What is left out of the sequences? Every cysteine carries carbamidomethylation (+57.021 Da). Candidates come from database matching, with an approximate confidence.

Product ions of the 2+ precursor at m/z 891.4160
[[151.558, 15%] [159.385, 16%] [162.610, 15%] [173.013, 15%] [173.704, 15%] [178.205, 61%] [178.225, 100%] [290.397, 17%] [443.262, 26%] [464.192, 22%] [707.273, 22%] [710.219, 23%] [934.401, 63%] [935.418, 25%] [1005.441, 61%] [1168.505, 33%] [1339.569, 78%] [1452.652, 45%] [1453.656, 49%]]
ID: SK[+114.0429]LGNYAGAVQDCER
Assignment confidence: 99%
Mods: a diglycine remnant of ubiquitin on K2
Molecular formula: C72H116N24O27S
Theoretical neutral mass: 1780.8162 Da
Explained intensity: 57%
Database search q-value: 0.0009
From protein: Small glutamine-rich tetratricopeptide repeat-containing protein alpha (SGTA, O43765)
Taxon: Homo sapiens
Cleavage: one end was not made by the enzyme
Residues whose order the peaks leave open: S1-K2, G4-N5, G8-V10, Q11-D12, C13-R15
Explained peaks: [(464.192, "y3"), (707.273, "y5"), (934.401, "y8"), (1005.441, "y9"), (1168.505, "y10"), (1339.569, "y12"), (1452.652, "y13"), (443.262, "b3"), (1453.656, "y13 M+1")]

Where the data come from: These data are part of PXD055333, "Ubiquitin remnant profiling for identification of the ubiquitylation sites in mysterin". Source organism: Homo sapiens. Proteins were proteolysed with trypsin. Fragmentation: HCD; instrument: Orbitrap Fusion Lumos.